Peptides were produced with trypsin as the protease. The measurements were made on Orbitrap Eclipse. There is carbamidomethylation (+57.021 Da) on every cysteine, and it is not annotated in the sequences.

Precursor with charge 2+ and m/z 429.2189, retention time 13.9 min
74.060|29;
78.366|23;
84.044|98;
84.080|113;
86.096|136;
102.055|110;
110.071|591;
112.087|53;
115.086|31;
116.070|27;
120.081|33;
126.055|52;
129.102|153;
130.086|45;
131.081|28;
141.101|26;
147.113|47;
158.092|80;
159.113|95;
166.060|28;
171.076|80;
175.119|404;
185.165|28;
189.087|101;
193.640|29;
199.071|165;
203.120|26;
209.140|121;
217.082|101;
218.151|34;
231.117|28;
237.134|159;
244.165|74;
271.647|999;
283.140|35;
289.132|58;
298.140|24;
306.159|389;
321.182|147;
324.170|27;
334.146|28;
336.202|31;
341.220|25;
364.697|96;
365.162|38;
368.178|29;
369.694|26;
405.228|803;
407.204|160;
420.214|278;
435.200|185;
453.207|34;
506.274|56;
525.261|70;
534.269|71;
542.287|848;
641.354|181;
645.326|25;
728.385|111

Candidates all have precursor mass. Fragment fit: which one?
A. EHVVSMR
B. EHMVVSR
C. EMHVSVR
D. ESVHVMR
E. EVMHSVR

D

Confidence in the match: high
Annotated peaks:
m/z 175.119: y(1)
m/z 306.159: y(2)
m/z 405.228: y(3)
m/z 542.287: y(4)
m/z 271.647: y(4) 2+
m/z 641.354: y(5)
m/z 321.182: y(5) 2+
m/z 728.385: y(6)
m/z 364.697: y(6) 2+
m/z 217.082: b(2)
m/z 453.207: b(4)
m/z 158.092: y(1)-NH3
m/z 289.132: y(2)-NH3
m/z 525.261: y(4)-NH3
m/z 199.071: b(2)-H2O
m/z 298.140: b(3)-H2O
m/z 435.200: b(4)-H2O
m/z 534.269: b(5)-H2O
m/z 102.055: a(1)
m/z 189.087: a(2)
m/z 420.214: parent-H2O 2+
m/z 203.120: int VM-CO
m/z 209.140: int VH-CO
m/z 231.117: int VM
m/z 237.134: int VH
m/z 336.202: int VHV
m/z 84.044: imm. E-H2O
m/z 110.071: imm. H
m/z 112.087: imm. R-NH3